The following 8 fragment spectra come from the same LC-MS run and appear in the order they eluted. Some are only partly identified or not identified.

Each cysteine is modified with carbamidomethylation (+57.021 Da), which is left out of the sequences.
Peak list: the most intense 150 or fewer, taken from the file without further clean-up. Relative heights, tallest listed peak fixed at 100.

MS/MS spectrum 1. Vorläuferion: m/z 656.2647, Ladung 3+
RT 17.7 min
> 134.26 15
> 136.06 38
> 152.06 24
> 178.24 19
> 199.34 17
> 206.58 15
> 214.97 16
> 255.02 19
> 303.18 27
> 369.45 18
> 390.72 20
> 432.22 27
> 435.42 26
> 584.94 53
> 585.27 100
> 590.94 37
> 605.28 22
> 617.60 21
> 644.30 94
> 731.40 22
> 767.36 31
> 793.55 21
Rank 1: S(+79.97)VS(+79.97)HGSNHTQKPDEQR, 35%; alternatively SVS(+79.97)HGS(+79.97)NHTQKPDEQR, 15%; alternatively SVS(+79.97)HGSNHT(+79.97)QKPDEQR, 10%; alternatively S(+79.97)VSHGS(+79.97)NHTQKPDEQR, 10%; alternatively something unlisted, 30%
Fragment ions, assuming the first: y(2) (303.18); y(3) (432.22); y(5) (644.30); y(13)++ (767.36)

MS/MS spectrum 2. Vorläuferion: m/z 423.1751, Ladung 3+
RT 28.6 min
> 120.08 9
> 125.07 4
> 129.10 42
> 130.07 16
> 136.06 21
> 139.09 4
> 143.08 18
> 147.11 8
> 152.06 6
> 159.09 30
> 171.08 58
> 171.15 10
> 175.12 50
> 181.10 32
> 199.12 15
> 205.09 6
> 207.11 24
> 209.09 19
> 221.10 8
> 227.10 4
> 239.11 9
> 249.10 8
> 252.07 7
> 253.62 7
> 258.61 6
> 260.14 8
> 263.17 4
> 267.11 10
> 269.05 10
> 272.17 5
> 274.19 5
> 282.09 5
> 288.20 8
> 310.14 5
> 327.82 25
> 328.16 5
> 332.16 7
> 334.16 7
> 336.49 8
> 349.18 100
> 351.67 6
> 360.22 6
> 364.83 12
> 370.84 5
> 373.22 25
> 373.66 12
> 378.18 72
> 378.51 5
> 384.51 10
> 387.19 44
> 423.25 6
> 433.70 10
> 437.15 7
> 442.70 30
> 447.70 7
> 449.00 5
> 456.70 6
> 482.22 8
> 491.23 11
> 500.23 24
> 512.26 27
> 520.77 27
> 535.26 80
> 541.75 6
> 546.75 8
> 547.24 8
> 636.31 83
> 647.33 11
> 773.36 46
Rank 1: ST(+79.97)PEHTWSSR, 55%; alternatively S(+79.97)TPEHTWSSR, 40%
Fragment ions, assuming the first: imm(W) (159.09); b(2)-H3PO4 (171.08); y(1) (175.12); internal HT-H2O (221.10); internal HT (239.11); internal EH-H2O (249.10); internal EH (267.11); b(2) (269.05); y(3)-NH3 (332.16); y(3) (349.18); y(6)-H2O++ (378.18); y(6)++ (387.19); y(7)-H2O++ (442.70); y(8)-H2O++ (491.23); y(8)++ (500.23); y(4) (535.26); y(5) (636.31); y(6) (773.36)

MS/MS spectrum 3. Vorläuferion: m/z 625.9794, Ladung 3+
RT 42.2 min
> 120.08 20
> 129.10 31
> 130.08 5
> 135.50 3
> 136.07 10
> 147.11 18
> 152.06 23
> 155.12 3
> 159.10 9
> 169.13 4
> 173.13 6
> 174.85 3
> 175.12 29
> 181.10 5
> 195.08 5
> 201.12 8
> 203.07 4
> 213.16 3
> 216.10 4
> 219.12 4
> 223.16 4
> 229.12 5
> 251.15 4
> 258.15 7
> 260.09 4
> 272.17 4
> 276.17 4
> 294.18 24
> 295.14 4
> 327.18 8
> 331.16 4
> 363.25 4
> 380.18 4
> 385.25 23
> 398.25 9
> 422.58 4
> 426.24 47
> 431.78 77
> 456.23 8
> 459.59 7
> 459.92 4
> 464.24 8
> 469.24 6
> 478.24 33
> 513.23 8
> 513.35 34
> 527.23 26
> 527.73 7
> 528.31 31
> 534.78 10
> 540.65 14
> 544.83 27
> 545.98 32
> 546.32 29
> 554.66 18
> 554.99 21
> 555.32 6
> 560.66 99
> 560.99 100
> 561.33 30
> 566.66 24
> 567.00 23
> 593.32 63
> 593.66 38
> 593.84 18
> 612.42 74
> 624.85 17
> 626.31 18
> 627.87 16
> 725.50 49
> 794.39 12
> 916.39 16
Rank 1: RTS(+79.97)VPS(+79.97)PEHLVKPLR, 95%
Fragment ions: y(1) (175.12); internal HL-CO (223.16); internal HL (251.15); b(2) (258.15); b(3)-H3PO4 (327.18); y(6)++ (363.25); y(3) (385.25); b(4)-H3PO4 (426.24); y(7)++ (431.78); y(4) (513.35); b(9)-H3PO4++ (527.23); b(9)-H3PO4++ isotope (527.73); y(9)++ (544.83); precursor-H3PO4+++ (593.32); precursor-H3PO4+++ isotope (593.66); y(5) (612.42); y(11)-H3PO4++ (627.87); y(6) (725.50); b(8)-H3PO4 (916.39)

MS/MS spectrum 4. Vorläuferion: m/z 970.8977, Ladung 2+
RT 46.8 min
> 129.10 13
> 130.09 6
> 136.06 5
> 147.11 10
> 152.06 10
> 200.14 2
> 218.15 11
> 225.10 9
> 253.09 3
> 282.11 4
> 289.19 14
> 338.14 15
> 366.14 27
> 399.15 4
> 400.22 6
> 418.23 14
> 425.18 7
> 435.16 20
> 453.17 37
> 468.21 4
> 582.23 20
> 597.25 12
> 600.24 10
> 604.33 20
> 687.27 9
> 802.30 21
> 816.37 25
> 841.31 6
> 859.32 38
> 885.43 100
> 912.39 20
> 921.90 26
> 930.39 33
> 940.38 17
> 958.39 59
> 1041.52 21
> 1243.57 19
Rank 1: (+42.01)-ADHSFSDGVPS(+79.97)DSVEAAK, 98%
Fragment ions: y(1)-H2O (129.10); y(1)-NH3 (130.09); y(1) (147.11); y(2)-H2O (200.14); y(2) (218.15); internal HS (225.10); internal DH (253.09); y(3) (289.19); a(3) (338.14); b(3) (366.14); y(4)-H2O (400.22); y(4) (418.23); a(4) (425.18); b(4)-H2O (435.16); b(4) (453.17); b(5)-H2O (582.23); b(5) (600.24); y(6) (604.33); b(6) (687.27); b(7) (802.30); b(8)-H2O (841.31); b(8) (859.32); y(9)-H3PO4 (885.43); precursor-H3PO4++ (921.90); a(9) (930.39); b(9)-H2O (940.38); b(9) (958.39); y(11)-H3PO4 (1041.52); y(13)-H3PO4 (1243.57)

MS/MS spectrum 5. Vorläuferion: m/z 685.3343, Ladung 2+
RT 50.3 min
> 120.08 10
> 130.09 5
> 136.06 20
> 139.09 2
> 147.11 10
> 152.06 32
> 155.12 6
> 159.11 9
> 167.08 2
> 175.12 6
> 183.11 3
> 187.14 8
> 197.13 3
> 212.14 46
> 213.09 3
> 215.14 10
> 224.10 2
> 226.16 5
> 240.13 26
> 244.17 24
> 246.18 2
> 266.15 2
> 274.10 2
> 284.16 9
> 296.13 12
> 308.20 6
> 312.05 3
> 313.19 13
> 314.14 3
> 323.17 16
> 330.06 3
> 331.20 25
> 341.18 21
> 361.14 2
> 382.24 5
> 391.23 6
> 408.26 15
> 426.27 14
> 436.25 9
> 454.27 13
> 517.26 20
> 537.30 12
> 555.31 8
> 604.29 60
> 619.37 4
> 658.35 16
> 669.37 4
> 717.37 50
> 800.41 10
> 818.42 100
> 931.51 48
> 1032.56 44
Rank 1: GS(+79.97)LTLTISGESPK, 98%
Fragment ions: y(1)-NH3 (130.09); y(1) (147.11); internal LT-H2O (197.13); internal LT (215.14); y(2)-H2O (226.16); b(3)-H3PO4 (240.13); y(2) (244.17); internal SGE (274.10); internal ESP-H2O (296.13); y(3)-H2O (313.19); internal ESP (314.14); y(3) (331.20); b(4)-H3PO4 (341.18); internal SGES (361.14); b(5)-H3PO4 (454.27); y(5) (517.26); b(6)-H3PO4 (555.31); y(6) (604.29); y(7) (717.37); y(8)-H2O (800.41); y(8) (818.42); y(9) (931.51); y(10) (1032.56)

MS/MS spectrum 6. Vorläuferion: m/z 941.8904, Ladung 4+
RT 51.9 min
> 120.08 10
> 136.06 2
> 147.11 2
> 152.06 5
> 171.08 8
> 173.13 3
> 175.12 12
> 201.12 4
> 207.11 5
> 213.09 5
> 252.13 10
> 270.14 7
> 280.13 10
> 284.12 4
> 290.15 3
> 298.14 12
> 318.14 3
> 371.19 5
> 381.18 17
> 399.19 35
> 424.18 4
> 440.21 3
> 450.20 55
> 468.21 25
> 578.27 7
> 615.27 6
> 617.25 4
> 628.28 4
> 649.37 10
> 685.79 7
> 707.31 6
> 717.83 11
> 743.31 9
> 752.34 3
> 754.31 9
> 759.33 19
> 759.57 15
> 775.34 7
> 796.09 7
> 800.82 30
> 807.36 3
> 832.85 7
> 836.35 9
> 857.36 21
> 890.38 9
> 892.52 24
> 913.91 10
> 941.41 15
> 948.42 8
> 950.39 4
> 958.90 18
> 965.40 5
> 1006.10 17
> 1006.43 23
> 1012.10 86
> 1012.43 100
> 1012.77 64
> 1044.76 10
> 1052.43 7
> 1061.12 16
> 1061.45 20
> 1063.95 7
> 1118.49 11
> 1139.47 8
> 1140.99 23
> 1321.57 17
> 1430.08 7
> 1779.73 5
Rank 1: (-17.03)-QSVTSFPDADAFHHQVHDDDLLS(+79.97)SSEEECKDR, 95%
Fragment ions: imm(F) (120.08); a(2) (171.08); internal VT-CO (173.13); y(1) (175.12); internal VT (201.12); internal PD (213.09); a(3) (270.14); b(3)-H2O (280.13); internal PDA (284.12); y(2) (290.15); b(3) (298.14); a(4) (371.19); b(4)-H2O (381.18); b(4) (399.19); b(5)-H2O (468.21); y(4) (578.27); b(6)-H2O (615.27); internal PDADAF (617.25); y(5) (707.31); y(12)-H3PO4++ (717.83); y(13)-H3PO4++ (775.34); y(14)-H3PO4++ (832.85); y(6) (836.35); y(15)-H3PO4++ (890.38); y(23)+++ (950.39); y(16)-H3PO4++ (958.90); y(7) (965.40); y(26)+++ (1044.76); y(8) (1052.43); y(9) (1139.47); y(19)-H3PO4++ (1140.99); y(11)-H3PO4 (1321.57); y(15)-H3PO4 (1779.73)

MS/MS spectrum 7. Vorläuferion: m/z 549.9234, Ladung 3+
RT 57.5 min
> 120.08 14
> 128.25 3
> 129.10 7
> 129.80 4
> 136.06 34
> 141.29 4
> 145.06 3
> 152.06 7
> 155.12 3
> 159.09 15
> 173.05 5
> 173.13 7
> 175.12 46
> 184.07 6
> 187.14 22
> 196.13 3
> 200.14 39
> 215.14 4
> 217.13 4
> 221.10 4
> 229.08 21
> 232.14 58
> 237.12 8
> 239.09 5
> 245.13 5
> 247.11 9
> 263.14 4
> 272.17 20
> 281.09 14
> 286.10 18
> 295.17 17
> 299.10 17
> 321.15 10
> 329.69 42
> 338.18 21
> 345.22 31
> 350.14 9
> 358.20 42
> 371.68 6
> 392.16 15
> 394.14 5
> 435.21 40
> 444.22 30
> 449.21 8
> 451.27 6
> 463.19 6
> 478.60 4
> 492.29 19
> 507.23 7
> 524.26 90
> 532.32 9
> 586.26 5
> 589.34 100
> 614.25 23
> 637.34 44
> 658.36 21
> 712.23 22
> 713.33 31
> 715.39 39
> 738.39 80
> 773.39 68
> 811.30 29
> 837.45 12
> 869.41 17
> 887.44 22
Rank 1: T(+79.97)YTHEVVTLWYR, 65%; alternatively TYT(+79.97)HEVVTLWYR, 30%
Fragment ions, assuming the first: imm(W) (159.09); y(1) (175.12); b(2)-H3PO4 (247.11); y(2)-NH3 (321.15); y(2) (338.18); y(3)-NH3 (507.23); y(3) (524.26); b(5)-H3PO4 (614.25); y(4) (637.34); b(5) (712.23); b(6)-H3PO4 (713.33); y(5) (738.39); b(6) (811.30); y(6) (837.45)

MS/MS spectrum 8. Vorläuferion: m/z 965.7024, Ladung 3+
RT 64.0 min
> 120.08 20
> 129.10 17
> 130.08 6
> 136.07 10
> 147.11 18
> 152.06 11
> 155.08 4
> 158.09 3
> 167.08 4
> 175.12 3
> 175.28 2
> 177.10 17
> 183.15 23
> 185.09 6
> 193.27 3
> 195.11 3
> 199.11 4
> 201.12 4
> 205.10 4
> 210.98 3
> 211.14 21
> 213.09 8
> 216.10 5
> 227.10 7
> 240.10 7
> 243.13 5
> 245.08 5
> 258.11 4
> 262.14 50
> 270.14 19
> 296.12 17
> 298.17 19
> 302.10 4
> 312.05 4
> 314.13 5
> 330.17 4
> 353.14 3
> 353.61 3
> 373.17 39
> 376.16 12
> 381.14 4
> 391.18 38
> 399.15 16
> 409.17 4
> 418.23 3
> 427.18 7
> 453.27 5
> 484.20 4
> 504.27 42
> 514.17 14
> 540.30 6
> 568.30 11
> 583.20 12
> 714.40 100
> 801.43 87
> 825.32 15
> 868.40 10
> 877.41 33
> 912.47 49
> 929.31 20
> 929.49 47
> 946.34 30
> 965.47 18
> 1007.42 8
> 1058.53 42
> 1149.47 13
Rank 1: GFNGCDS(+79.97)PEPDGEDS(+79.97)LEQSPLLEDK, 90%
Fragment ions: imm(F) (120.08); y(1)-H2O (129.10); y(1)-NH3 (130.08); y(1) (147.11); internal SP-H2O (167.08); a(2) (177.10); internal PL-CO (183.15); internal SP (185.09); internal PE-CO (199.11); b(2) (205.10); internal PL (211.14); internal PD (213.09); internal QS (216.10); internal PE (227.10); internal EQ-H2O (240.10); internal LE (243.13); internal ED (245.08); internal EQ (258.11); y(2) (262.14); internal DGE (302.10); y(3)-H2O (373.17); b(4) (376.16); y(3) (391.18); internal EPDG (399.15); internal PLLE (453.27); y(4) (504.27); internal PDGED (514.17); internal PLLED (568.30); y(6) (714.40); y(7) (801.43); y(16)-H3PO4++ (877.41); y(8)-NH3 (912.47); y(8) (929.49); b(9)-H3PO4 (946.34); y(9) (1058.53)

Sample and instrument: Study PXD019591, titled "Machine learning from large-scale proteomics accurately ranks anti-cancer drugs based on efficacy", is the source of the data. Species sampled: Homo sapiens. Sample details: material: cancer cell line. Digestion of the proteins employed trypsin. Data were collected on Q Exactive Plus.